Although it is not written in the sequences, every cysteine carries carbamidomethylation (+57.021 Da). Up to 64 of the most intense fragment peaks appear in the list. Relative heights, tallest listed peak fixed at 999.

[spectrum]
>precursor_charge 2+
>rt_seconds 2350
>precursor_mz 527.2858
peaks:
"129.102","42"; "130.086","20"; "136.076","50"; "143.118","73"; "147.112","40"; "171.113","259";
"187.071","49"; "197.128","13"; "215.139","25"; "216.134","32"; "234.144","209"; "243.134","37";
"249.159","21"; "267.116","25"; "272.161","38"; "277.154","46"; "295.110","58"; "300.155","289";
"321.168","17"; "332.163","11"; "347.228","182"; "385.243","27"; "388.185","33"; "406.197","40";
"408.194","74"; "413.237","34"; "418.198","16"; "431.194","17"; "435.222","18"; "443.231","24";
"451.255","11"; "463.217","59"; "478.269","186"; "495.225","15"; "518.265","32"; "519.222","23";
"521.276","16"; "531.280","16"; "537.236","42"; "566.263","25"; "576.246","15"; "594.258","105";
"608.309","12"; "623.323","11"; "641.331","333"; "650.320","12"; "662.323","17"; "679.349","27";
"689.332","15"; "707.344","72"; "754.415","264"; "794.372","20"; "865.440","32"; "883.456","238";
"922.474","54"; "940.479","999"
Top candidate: IGQ[+0.9840]LYMISK (confidence 0.99)
Elemental formula: C48H80N10O14S; Theoretical neutral mass: 1052.5576 Da; Precursor error: -0.5 ppm; Matched intensity: 91%; Cleavages seen: 8 of 8; Precursor neutral mass: 1052.557 Da; Order not fixed by the main ion series: none
Annotation: y1-H2O 129.102; y1-NH3 130.086; Y immonium 136.076; a2 143.118; y1 147.112; b2 171.113; int. GQ[+0.9840] 187.071; int. Q[+0.9840]L-CO 215.139; y2-H2O 216.134; y2 234.144; int. Q[+0.9840]L 243.134; int. LY-CO 249.159; int. YM-CO 267.116; a3 272.161; int. LY 277.154; int. YM 295.110; b3 300.155; y5²⁺ 321.168; int. MIS 332.163; y3 347.228; a4 385.243; int. Q[+0.9840]LY 406.197; int. LYM 408.194; b4 413.237; int. GQ[+0.9840]LY 463.217; y4 478.269; int. YMIS 495.225; int. LYMI 521.276; int. Q[+0.9840]LYM 537.236; y5-H2O 623.323; y5 641.331; a6 679.349; b6-H2O 689.332; b6 707.344; y6 754.415; y7-H2O 865.440; y7 883.456; y8-H2O 922.474; y8 940.479

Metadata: Sample species: Homo sapiens. Enzyme used for proteolysis: trypsin. How were the ions fragmented? By HCD.